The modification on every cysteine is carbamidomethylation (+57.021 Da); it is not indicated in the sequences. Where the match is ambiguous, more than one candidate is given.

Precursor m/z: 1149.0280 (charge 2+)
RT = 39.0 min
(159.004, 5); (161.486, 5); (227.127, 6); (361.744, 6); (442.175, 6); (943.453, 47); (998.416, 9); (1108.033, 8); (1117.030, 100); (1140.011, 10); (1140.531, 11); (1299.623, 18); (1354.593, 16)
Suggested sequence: SGKGTAM[Oxidation]AYDQIDGAPEERER (confidence 0.60) / something unlisted (confidence 0.40)
Neutral mass: 2296.041 Da
Matched peaks: 943.453 [y8+]; 998.416 [b10+]; 1117.030 [precursor-CH4SO++]; 1140.011 [precursor-H2O++]; 1140.531 [precursor-NH3++]; 1299.623 [y11+]; 1354.593 [b13+]

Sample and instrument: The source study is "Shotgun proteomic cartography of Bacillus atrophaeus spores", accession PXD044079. organism=Bacillus atrophaeus ATCC 9372. Sample conditions: strain: ATCC 9372; material: spores; extract: SDS-PAGE single band, trypsin digest. The protease used was trypsin. Mass spectrometer used: Q Exactive HF.